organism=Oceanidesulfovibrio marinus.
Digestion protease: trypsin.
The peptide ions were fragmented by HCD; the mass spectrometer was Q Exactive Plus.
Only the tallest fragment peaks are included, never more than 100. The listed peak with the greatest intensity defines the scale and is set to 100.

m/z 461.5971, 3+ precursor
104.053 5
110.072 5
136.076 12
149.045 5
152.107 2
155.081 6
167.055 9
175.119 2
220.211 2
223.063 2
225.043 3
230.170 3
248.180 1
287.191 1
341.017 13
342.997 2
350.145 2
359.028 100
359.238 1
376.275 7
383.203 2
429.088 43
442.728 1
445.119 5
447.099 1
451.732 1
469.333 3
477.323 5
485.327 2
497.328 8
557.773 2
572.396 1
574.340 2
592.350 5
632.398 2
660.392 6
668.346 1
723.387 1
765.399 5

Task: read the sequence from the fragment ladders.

The 3+ precursor ion, m/z 461.5971, has neutral mass 1381.769 Da.

y-ion ladder, read starting at the C-terminus, from H2O plus a proton (19.018):
y1 376.275: +357.257 = K(+229.16)
y2 477.323: +101.048 = T
y3 592.350: +115.027 = D
y4 723.387: +131.037 = M
MH+ exceeds the last y ion by 659.39, corresponding to an open gap

Starting from a proton (1.007), the b series reads from the N-terminus:
b1 287.191: +286.184 = G with the terminal +229.16
b3 497.328: +210.137 = a gap (could be L/I + P, in either order)
b4 660.392: +163.064 = Y

So far the sequence reads (tmt)-G(210.137 Da)YMDTK(tmt), with masses in place of the unread parts.

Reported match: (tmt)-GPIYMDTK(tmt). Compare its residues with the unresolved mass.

Gap 210.137 -> PI (210.137)
Total: 1381.768 Da calculated, 1381.769 Da from the precursor.

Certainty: very strong, 99%
Peak identities:
- 104.05: imm M
- 136.08: imm Y
- 230.17: whole tag
- 287.19: b1
- 376.28: y1
- 469.33: a3
- 477.32: y2
- 497.33: b3
- 574.34: y3-H2O
- 592.35: y3
- 632.40: a4
- 660.39: b4
- 723.39: y4